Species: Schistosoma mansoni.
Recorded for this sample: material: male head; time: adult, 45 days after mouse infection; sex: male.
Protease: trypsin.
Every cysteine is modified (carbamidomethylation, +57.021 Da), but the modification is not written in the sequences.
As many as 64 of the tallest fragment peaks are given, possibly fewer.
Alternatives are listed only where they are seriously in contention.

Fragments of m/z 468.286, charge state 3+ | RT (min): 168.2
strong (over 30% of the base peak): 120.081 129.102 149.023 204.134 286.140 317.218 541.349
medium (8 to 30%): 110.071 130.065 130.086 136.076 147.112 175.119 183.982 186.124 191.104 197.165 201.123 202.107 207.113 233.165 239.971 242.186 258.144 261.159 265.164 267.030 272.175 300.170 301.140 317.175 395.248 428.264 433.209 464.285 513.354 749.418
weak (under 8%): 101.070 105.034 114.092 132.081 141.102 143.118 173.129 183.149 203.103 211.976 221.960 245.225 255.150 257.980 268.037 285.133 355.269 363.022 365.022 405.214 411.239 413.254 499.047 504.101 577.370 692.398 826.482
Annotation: 147.112 is y1 +K, 204.134 is y2 +G, 317.218 is y3 +I, 464.285 is y4 +F, 577.370 is y5 +I, 692.398 is y6 +D, 749.418 is y7 +G, 242.186 is b2 +KL, 428.264 is b3 +W, 541.349 is b4 +I, 826.482 is b7 +LGD, 129.102 is y1-H2O, 130.086 is y1-NH3, 186.124 is y2-H2O, 411.239 is b3-NH3, 513.354 is a4, 286.140 is internal LGD, 413.254 is internal LWI, 433.209 is internal GDIF, 120.081 is F immonium
Hits:
#1 KLWILGDIFIGK (high)
PTMs: none | Chemical formula: C70H111N15O15 | Share of listed intensity explained: 53% | Residues whose order the peaks leave open: K1-L2